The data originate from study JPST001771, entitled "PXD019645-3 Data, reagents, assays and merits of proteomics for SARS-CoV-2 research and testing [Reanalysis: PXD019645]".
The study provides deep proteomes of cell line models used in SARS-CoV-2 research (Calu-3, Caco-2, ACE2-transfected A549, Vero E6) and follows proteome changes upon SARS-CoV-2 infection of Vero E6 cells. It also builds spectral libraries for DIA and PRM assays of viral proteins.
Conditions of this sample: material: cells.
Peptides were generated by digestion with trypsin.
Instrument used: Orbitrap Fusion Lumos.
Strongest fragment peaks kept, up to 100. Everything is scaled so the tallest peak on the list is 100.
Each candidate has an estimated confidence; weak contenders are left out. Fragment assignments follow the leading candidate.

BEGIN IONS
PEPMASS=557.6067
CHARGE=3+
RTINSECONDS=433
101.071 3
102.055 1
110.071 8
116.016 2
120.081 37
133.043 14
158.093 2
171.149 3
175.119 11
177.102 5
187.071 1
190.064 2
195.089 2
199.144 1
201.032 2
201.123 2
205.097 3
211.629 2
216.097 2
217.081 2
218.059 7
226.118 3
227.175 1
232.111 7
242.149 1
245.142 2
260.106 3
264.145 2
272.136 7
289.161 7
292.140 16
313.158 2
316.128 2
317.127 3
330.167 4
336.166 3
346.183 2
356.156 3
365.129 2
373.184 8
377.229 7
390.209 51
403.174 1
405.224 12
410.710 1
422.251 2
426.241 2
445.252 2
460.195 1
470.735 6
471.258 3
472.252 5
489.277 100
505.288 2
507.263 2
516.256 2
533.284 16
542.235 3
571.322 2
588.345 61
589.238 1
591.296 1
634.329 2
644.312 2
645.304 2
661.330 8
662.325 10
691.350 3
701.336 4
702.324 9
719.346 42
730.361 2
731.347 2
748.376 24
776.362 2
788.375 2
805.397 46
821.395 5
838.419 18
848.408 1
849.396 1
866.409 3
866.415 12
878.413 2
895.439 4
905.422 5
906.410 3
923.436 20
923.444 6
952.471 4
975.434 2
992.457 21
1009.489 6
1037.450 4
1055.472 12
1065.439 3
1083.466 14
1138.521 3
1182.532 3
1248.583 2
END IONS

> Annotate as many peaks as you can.
y1 +R	175.119
y2 +N	289.161
y3 +T	390.209
y4 +V	489.277
y4(2+)	245.142
y5 +V	588.345
y6 +C[+57.0215]	748.376
y7 +G	805.397
y8 +F	952.471
y9 +G	1009.489
y10 +E	1138.521
b3 +PGH	292.140
b4 +L	405.224
b5 +Q	533.284
b6 +E	662.325
b7 +G	719.346
b8 +F	866.415
b9 +G	923.436
b10 +C[+57.0215]	1083.466
b10(2+)	542.235
b11 +V	1182.532
y1-NH3	158.093
y2-NH3	272.136
y3-NH3	373.184
y4-NH3	472.252
y5-NH3	571.322
y6-H2O	730.361
y6-NH3	731.347
y7-NH3	788.375
y9-NH3	992.457
y11-H2O	1248.583
b5-NH3	516.256
b6-H2O	644.312
b6-NH3	645.304
b7-H2O	701.336
b7-NH3	702.324
b8-H2O	848.408
b8-NH3	849.396
b9-H2O	905.422
b9-NH3	906.410
a3	264.145
a4	377.229
a5	505.288
a6	634.329
a7	691.350
a8	838.419
a9	895.439
a10	1055.472
int. VV-CO	171.149
int. GF-CO	177.102
int. EG	187.071
int. GC[+57.0215]-CO	190.064
int. GH	195.089
int. VV	199.144
int. VT	201.123
int. GF	205.097
int. TN	216.097
int. GC[+57.0215]	218.059
int. C[+57.0215]V-CO	232.111
int. LQ	242.149
int. C[+57.0215]V	260.106
int. GC[+57.0215]V	317.127
int. FGC[+57.0215]	365.129
imm(Q)	101.071
imm(E)	102.055
imm(H)	110.071
imm(F)	120.081
imm(C(cam))	133.043

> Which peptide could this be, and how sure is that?
1) PGHLQEGFGC[+57.0215]VVTNR - confident

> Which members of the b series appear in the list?
b3, b4, b5, b6, b7, b8, b9, b10 and b11.